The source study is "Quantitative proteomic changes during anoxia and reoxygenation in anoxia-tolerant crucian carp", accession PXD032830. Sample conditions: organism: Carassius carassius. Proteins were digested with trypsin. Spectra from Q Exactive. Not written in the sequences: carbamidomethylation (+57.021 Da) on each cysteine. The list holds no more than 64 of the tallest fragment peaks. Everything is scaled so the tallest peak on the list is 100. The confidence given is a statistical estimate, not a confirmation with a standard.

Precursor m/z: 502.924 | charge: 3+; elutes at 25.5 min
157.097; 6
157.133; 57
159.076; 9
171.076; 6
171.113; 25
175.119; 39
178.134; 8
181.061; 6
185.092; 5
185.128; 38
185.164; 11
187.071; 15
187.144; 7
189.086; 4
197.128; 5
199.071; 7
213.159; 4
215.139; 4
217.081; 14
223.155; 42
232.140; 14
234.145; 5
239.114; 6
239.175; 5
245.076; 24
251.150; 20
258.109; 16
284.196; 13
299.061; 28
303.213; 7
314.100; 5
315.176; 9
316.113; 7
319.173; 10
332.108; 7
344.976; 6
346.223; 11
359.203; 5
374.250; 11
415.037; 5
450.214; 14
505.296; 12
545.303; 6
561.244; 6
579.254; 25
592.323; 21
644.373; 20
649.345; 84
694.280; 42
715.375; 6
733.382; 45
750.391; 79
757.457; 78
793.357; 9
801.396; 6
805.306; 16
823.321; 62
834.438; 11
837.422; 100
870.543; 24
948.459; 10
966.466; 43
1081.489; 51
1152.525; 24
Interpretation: GILAADESTGSMAKR - high
Modified residues: none
Elemental formula: C61H107N19O23S
Share of listed intensity explained: 41%
Bond coverage: 12 of 14
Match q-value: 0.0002
Order not shown by the fragments: G1-I2, S11-M12
Interpreted peaks: 837.422 is y8, 649.345 is y6, 750.391 is y7, 1081.489 is y10, 966.466 is y9, 175.119 is y1, 171.113 is b2, 1152.525 is y11, 592.323 is y5, 258.109 is internal AAD, 284.196 is b3, 374.250 is y3, 948.459 is y9-H2O, 316.113 is internal ADE, 332.108 is internal DES, 303.213 is y2, 314.100 is internal DES-H2O